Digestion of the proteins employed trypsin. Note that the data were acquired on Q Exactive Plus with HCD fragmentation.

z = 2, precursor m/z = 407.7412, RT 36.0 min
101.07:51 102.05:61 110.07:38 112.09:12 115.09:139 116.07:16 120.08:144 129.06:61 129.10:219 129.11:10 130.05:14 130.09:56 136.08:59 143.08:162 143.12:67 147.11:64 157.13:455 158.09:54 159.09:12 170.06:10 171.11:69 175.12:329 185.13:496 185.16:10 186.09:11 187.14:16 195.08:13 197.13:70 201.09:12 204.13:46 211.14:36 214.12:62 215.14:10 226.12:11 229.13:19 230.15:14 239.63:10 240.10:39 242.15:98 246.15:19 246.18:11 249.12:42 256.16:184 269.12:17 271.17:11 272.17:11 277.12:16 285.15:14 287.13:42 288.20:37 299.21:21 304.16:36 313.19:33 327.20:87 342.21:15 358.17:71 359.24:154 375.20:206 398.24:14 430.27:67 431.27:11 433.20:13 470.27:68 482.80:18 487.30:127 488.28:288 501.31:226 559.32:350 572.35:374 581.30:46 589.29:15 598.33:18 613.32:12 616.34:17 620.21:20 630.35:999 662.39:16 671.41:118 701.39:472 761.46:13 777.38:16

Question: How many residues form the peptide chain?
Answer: A total of 8 residues.

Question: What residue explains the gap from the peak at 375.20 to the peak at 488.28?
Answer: Observed 113.08, residue mass 113.08, matched to leucine or isoleucine (L/I).

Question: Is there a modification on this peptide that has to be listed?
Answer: Nope.

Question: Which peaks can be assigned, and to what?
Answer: y1 = 175.12, y2 = 304.16, y3 = 375.20, y4 = 488.28, y5 = 559.32, y6 = 630.35, y7 = 701.39, b2 = 185.13, b3 = 256.16, b4 = 327.20, y1-NH3 = 158.09, y2-NH3 = 287.13, y3-NH3 = 358.17, y4-H2O = 470.27, y6-NH3 = 613.32, a2 = 157.13, a4 = 299.21, internal-AA-CO = 115.09, internal-AA = 143.08, internal-AE = 201.09, internal-AAA = 214.12, E immonium = 102.05, R-NH3 immonium = 112.09, R immonium = 129.11

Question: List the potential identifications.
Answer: LAAAIAER - firm

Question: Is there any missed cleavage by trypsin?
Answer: There are none.

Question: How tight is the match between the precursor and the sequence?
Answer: Taking 407.7427 as the calculated m/z, the error equals -3.7 ppm.